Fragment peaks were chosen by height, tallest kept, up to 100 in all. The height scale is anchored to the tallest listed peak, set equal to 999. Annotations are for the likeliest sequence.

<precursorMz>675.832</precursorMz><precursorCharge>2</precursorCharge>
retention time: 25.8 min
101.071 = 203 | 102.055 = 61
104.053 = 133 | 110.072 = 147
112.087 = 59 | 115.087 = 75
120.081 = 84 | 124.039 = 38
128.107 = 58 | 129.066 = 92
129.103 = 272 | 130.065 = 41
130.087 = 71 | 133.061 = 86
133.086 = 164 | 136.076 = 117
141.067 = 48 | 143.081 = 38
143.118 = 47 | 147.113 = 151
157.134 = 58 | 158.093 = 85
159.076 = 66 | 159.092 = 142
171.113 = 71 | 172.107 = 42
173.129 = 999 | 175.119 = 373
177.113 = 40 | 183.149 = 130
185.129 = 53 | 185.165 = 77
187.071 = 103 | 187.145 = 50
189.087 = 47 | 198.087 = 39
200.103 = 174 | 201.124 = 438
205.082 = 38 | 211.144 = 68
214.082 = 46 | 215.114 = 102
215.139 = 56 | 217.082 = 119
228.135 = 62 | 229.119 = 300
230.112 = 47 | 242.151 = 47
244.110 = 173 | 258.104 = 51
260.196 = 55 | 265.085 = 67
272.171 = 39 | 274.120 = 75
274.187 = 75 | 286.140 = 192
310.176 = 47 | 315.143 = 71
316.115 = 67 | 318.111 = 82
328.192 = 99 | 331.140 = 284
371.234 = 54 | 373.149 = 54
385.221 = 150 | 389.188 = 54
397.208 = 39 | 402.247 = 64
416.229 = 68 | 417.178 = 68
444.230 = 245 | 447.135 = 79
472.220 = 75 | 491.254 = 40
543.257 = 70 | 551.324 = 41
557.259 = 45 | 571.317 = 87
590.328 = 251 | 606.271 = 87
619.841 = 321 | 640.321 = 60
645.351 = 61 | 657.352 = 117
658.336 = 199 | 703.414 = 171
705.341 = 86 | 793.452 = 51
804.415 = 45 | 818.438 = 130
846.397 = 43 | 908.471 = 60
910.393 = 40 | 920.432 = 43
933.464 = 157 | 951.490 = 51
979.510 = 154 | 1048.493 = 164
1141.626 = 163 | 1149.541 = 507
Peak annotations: y1 +K at 147.113, y4 +DTQ at 491.254, y5 +N[Deamidated] at 606.271, y6 +V at 705.341, y7 +V at 804.415, y8 +F at 951.490, y12(2+) at 640.321, b2 +AA at 143.081, b3 +G at 200.103, y1-H2O at 129.103, y1-NH3 at 130.087, y8-H2O at 933.464, a2 at 115.087, a3 at 172.107, imm. Q at 101.071, imm. E at 102.055, imm. F at 120.081
Putative peptide: AAGAEFVVN[Deamidated]DTQK
Confidence: 0.85
Other possibilities: another sequence or form (confidence 0.15)
Elemental formula: C58H91N15O22; Monoisotopic mass: 1349.6463 Da; Intensity explained: 15%; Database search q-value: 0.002; Neutral mass: 1349.649 Da; Residues the ladder does not order: A4-E5, D10-Q12

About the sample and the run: Cleavage enzyme: trypsin. Instrument | Q Exactive.